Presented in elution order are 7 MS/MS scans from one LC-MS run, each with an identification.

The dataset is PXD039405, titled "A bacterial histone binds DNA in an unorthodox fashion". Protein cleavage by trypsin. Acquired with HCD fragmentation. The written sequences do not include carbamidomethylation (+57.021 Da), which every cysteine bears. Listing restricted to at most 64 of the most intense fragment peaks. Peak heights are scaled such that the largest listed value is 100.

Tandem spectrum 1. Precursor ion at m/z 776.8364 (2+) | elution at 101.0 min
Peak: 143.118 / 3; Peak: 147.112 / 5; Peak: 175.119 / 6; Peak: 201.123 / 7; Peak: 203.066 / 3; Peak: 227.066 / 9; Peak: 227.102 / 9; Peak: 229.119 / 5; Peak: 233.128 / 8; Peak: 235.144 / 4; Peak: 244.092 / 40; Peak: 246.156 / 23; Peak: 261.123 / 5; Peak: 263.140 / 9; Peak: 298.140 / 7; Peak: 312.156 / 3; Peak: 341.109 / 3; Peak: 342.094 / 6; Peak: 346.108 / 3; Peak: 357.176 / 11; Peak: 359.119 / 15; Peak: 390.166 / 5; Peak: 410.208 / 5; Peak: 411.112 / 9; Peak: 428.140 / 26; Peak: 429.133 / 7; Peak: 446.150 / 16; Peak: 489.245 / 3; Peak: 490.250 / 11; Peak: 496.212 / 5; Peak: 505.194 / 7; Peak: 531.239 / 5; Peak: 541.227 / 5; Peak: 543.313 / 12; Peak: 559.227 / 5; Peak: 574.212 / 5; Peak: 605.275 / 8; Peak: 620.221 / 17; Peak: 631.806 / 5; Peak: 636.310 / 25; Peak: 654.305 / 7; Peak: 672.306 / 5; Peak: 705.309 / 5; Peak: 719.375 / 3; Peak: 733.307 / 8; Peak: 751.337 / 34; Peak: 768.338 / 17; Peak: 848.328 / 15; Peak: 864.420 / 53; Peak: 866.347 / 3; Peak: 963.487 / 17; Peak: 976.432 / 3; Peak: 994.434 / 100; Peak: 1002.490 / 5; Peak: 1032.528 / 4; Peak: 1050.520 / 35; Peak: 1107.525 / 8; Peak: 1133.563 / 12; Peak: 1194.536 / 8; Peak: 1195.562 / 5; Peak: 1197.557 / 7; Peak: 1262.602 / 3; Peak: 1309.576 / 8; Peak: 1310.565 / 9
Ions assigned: [(147.112, "y1"), (490.250, "y4"), (605.275, "y5"), (768.338, "y6"), (994.434, "y8"), (1107.525, "y9"), (1309.576, "y11"), (244.092, "b2"), (359.119, "b3"), (446.150, "b4"), (976.432, "y8-H2O"), (227.066, "b2-NH3"), (341.109, "b3-H2O"), (342.094, "b3-NH3"), (428.140, "b4-H2O"), (541.227, "b5-H2O"), (201.123, "int(SL)"), (203.066, "int(DS)"), (227.102, "int(PE)"), (229.119, "int(DL)"), (390.166, "int(PEY)"), (505.194, "int(PEYD)"), (620.221, "int(PEYDD)"), (733.307, "int(PEYDDL)")]
Rank 1: DQDSLPEYDDLDK (prob. 99%)

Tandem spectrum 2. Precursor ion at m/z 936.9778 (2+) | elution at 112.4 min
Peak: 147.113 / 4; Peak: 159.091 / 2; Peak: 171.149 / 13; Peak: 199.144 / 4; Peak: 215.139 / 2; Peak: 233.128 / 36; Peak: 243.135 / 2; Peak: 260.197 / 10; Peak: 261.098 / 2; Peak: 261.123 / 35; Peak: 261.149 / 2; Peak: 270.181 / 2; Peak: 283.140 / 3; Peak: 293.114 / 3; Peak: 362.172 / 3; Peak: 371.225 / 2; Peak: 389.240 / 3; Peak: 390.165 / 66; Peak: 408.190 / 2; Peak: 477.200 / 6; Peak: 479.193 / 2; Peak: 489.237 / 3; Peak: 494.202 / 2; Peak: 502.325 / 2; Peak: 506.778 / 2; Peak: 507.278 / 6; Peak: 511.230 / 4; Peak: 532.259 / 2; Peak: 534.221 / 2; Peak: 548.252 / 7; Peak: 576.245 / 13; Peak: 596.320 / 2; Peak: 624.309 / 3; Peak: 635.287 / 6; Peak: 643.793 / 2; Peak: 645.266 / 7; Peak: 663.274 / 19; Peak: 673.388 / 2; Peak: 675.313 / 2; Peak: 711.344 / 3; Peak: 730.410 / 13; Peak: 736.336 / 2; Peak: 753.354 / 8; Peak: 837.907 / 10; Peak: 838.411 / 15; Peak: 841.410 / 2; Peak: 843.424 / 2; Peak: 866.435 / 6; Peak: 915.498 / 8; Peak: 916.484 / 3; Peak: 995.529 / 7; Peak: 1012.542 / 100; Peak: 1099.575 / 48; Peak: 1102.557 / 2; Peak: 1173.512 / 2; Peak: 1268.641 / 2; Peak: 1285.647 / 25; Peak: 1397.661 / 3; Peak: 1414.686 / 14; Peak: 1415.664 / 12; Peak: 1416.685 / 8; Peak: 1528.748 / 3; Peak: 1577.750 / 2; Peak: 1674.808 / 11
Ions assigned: [(147.113, "y1"), (260.197, "y2"), (389.240, "y3"), (502.325, "y4"), (673.388, "y6"), (730.410, "y7"), (915.498, "y9"), (1012.542, "y10"), (506.778, "y10 2+"), (1099.575, "y11"), (1285.647, "y12"), (1414.686, "y13"), (1577.750, "y14"), (1674.808, "y15"), (837.907, "y15 2+"), (199.144, "b2"), (371.225, "y3-H2O"), (995.529, "y10-NH3"), (1268.641, "y12-NH3"), (1397.661, "y13-NH3"), (171.149, "a2"), (215.139, "int(IE-CO)"), (233.128, "int(PY-CO)"), (243.135, "int(IE)"), (261.123, "int(PY)"), (283.140, "int(PGQ)"), (293.114, "int(YE)"), (390.165, "int(PYE)"), (479.193, "int(YEW)"), (489.237, "int(VPYE)"), (576.245, "int(PYEW)"), (663.274, "int(PYEWS)"), (159.091, "immonium W"), (838.411, "y15 2+ 13C")]
Rank 1: VVPYEWSPGQGGNIEIK (prob. 99%)

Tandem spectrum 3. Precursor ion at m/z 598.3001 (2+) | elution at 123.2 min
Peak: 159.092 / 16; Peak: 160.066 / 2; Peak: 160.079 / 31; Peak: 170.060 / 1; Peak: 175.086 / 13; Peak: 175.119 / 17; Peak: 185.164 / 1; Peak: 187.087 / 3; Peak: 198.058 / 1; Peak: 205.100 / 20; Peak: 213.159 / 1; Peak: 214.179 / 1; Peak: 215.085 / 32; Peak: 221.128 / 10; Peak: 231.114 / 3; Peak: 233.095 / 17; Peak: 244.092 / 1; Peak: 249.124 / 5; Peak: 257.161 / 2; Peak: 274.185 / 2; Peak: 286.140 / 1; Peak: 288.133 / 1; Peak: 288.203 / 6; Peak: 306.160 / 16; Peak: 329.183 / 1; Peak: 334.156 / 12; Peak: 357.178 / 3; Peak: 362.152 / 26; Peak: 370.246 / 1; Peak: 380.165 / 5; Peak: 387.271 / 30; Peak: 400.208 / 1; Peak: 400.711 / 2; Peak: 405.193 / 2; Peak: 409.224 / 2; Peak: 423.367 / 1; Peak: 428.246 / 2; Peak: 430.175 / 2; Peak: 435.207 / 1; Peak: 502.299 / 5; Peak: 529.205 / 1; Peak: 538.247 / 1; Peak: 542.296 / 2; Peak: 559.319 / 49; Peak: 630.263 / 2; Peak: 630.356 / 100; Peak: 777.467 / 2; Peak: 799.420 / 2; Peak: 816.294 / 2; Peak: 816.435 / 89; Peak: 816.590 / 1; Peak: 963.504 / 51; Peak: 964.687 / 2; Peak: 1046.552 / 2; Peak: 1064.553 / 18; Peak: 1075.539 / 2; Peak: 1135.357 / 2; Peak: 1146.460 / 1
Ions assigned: [(175.119, "y1"), (274.185, "y2"), (387.271, "y3"), (502.299, "y4"), (559.319, "y5"), (630.356, "y6"), (816.435, "y7"), (963.504, "y8"), (1064.553, "y9"), (233.095, "b2"), (380.165, "b3"), (257.161, "y2-NH3"), (370.246, "y3-NH3"), (542.296, "y5-NH3"), (400.208, "y7-NH3 2+"), (215.085, "b2-H2O"), (362.152, "b3-H2O"), (205.100, "a2"), (185.164, "int(LV-CO)"), (213.159, "int(LV)"), (221.128, "int(TF-CO)"), (231.114, "int(TF-H2O)"), (244.092, "int(AGD)"), (249.124, "int(TF)"), (286.140, "int(GDL)"), (306.160, "int(FW-CO)"), (334.156, "int(FW)"), (357.178, "int(AGDL)"), (405.193, "int(FWA)"), (430.175, "int(WAGD)"), (159.092, "immonium W")]
Rank 1: MTFWAGDLVR (prob. 99%)

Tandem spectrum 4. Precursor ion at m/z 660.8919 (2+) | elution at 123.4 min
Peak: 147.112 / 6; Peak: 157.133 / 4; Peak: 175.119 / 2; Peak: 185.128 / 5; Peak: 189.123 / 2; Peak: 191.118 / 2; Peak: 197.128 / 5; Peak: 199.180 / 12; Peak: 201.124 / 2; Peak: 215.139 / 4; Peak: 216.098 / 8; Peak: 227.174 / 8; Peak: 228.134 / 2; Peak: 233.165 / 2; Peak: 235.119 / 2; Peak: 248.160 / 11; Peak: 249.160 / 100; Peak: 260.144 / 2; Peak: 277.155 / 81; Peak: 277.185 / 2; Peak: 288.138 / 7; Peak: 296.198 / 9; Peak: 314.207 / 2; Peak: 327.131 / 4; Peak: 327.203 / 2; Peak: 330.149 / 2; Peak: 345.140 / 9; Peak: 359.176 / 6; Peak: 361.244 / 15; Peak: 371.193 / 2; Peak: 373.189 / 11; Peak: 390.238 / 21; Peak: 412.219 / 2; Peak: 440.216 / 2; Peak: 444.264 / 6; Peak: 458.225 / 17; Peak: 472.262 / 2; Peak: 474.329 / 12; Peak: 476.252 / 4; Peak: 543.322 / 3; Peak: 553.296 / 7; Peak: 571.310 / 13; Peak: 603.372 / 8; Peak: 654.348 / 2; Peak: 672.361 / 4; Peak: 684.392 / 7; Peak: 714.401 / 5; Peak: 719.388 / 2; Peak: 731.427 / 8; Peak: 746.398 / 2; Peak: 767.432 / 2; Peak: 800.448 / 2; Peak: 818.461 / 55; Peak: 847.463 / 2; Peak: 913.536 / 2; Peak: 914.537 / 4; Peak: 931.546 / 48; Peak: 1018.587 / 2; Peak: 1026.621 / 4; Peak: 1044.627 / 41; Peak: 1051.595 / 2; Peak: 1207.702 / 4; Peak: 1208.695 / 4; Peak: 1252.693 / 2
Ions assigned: [(147.112, "y1"), (248.160, "y2"), (361.244, "y3"), (474.329, "y4"), (603.372, "y5"), (731.427, "y6"), (818.461, "y7"), (931.546, "y8"), (1044.627, "y9"), (1207.702, "y10"), (277.155, "b2"), (390.238, "b3"), (847.463, "b7"), (714.401, "y6-NH3"), (800.448, "y7-H2O"), (913.536, "y8-H2O"), (1026.621, "y9-H2O"), (249.160, "a2"), (197.128, "int(LT-H2O)"), (199.180, "int(LL-CO)"), (201.124, "int(LS)"), (215.139, "int(LT)"), (216.098, "int(SQ)"), (227.174, "int(LL)"), (296.198, "int(LLS-H2O)"), (314.207, "int(LLS)"), (327.131, "int(SQE-H2O)"), (345.140, "int(SQE)"), (371.193, "int(QEL)"), (458.225, "int(LSQE)"), (1208.695, "y10 13C")]
Rank 1: LYLLSQELLTK (prob. 99%)

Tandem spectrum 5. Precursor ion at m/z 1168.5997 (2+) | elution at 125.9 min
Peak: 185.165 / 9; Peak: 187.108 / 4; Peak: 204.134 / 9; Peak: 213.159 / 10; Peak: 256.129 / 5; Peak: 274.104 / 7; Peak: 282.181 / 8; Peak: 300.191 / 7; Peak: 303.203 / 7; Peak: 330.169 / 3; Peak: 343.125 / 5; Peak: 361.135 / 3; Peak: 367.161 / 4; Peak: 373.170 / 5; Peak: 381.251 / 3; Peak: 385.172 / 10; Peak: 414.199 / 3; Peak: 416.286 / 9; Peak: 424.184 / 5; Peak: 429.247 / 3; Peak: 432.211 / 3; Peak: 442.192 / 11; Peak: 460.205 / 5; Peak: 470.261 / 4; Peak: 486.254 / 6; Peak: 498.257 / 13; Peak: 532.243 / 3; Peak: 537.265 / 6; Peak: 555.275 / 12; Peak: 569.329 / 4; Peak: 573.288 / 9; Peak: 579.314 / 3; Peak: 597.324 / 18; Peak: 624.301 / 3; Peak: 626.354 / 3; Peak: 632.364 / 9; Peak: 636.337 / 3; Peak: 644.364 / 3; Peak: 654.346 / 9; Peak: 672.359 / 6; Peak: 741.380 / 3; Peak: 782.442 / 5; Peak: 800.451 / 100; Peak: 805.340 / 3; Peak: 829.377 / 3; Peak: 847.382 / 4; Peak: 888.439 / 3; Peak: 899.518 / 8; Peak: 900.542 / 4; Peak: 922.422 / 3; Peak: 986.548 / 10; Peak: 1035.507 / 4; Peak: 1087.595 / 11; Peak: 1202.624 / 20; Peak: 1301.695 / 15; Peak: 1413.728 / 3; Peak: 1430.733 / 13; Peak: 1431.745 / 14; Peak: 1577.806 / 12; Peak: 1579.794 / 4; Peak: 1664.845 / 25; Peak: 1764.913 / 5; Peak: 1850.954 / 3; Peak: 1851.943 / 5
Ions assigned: [(204.134, "y2"), (303.203, "y3"), (416.286, "y4"), (632.364, "y6"), (800.451, "y8"), (899.518, "y9"), (986.548, "y10"), (1087.595, "y11"), (1202.624, "y12"), (1301.695, "y13"), (1430.733, "y14"), (1577.806, "y15"), (1664.845, "y16"), (1850.954, "y18"), (213.159, "b2"), (300.191, "b3"), (486.254, "b5"), (573.288, "b6"), (672.359, "b7"), (1035.507, "b10"), (187.108, "y2-NH3"), (782.442, "y8-H2O"), (282.181, "b3-H2O"), (555.275, "b6-H2O"), (654.346, "b7-H2O"), (741.380, "b8-H2O"), (888.439, "b9-H2O"), (185.165, "a2"), (644.364, "a7"), (256.129, "int(PAS)"), (274.104, "int(SAD)"), (361.135, "int(SADS)"), (373.170, "int(VSAD)"), (385.172, "int(PASE)"), (498.257, "int(PASEL)"), (597.324, "int(PASELV)"), (1431.745, "y14 13C"), (1851.943, "y18 13C")]
Rank 1: LVSADSVSFEVDTSVPASELVGK (prob. 99%)

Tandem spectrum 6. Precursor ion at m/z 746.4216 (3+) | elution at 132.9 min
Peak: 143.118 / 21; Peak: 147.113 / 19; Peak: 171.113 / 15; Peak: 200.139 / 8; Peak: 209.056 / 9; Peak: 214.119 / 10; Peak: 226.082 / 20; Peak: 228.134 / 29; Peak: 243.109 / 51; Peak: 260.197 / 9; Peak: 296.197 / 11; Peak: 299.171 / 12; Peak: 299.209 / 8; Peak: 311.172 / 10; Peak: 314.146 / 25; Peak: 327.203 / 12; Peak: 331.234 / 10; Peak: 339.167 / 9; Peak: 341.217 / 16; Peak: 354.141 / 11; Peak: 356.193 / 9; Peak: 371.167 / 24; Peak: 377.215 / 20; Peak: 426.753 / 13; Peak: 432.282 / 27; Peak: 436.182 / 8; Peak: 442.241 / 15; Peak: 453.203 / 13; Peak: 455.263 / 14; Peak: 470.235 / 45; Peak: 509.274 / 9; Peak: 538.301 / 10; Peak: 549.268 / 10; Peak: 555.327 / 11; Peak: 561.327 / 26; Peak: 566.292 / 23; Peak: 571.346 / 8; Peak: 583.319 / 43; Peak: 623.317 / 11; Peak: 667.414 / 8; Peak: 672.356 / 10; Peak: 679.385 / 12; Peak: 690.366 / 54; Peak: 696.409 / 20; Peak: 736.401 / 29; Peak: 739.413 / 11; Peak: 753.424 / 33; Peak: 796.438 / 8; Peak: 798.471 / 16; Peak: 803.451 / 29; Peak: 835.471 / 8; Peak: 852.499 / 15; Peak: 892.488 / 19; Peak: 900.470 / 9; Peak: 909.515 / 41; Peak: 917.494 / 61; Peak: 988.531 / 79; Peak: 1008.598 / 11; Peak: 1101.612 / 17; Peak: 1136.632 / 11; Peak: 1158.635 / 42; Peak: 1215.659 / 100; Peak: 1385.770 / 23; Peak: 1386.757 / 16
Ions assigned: [(147.113, "y1"), (260.197, "y2"), (331.234, "y3"), (432.282, "y4"), (561.327, "y5"), (690.366, "y6"), (803.451, "y7"), (917.494, "y8"), (988.531, "y9"), (1101.612, "y10"), (1158.635, "y11"), (1215.659, "y12"), (1385.770, "y14"), (243.109, "b2"), (314.146, "b3"), (371.167, "b4"), (470.235, "b5"), (583.319, "b6"), (696.409, "b7"), (753.424, "b8"), (852.499, "b9"), (909.515, "b10"), (1136.632, "b13"), (672.356, "y6-H2O"), (900.470, "y8-NH3"), (226.082, "b2-NH3"), (354.141, "b4-NH3"), (566.292, "b6-NH3"), (736.401, "b8-NH3"), (835.471, "b9-NH3"), (892.488, "b10-NH3"), (442.241, "a5"), (555.327, "a6"), (143.118, "int(IG-CO)"), (171.113, "int(IG)"), (200.139, "int(NI-CO)"), (214.119, "int(GVG)"), (228.134, "int(NI)"), (299.171, "int(LAN)"), (327.203, "int(IGVG)"), (341.217, "int(AGVI)"), (356.193, "int(QAGV)")]
Rank 1: NQAGVIIGVGIGGLANIEETAIK (prob. 99%)

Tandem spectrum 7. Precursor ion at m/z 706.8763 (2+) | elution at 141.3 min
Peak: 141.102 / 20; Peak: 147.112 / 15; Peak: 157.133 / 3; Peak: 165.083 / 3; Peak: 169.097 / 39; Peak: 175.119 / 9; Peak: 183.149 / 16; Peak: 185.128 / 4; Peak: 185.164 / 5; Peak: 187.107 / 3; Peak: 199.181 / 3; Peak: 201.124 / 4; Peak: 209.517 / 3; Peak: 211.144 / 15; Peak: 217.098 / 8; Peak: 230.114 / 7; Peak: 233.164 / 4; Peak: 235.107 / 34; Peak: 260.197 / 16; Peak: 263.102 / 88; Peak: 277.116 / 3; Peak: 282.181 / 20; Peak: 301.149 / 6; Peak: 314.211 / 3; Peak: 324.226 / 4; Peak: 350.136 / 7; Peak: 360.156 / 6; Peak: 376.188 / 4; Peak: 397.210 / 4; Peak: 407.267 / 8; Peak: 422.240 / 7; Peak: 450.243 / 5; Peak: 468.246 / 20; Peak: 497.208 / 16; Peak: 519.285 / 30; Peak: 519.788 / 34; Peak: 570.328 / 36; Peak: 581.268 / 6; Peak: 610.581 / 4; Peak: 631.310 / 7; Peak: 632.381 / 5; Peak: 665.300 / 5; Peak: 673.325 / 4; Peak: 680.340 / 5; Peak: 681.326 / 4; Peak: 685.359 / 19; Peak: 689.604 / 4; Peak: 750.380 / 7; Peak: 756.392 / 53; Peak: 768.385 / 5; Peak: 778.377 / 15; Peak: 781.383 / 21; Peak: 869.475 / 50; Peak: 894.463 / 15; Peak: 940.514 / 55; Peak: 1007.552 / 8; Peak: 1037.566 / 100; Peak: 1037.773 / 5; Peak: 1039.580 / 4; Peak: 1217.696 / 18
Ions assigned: [(147.112, "y1"), (260.197, "y2"), (407.267, "y3"), (570.328, "y4"), (685.359, "y5"), (756.392, "y6"), (869.475, "y7"), (940.514, "y8"), (1037.566, "y9"), (519.285, "y9 2+"), (263.102, "b2"), (376.188, "b3"), (235.107, "a2"), (141.102, "int(PA-CO)"), (157.133, "int(AI-CO)"), (169.097, "int(PA)"), (183.149, "int(LP-CO)"), (185.128, "int(AI)"), (211.144, "int(LP)"), (282.181, "int(LPA)"), (350.136, "int(ADY)"), (397.210, "int(DLPA)"), (468.246, "int(PAIAD)"), (631.310, "int(PAIADY)"), (519.788, "y9 2+ 13C")]
Rank 1: FDLPAIADYFLK (prob. 99%)
Probably co-isolated: TQALGDSIIPIIITVYQDR (3+, m/z 706.06): y1 175.119, b2 230.114, b3 301.149, y4 581.268, y5 680.340, y6 781.383, y7 894.463, y8 1007.552, y10 1217.696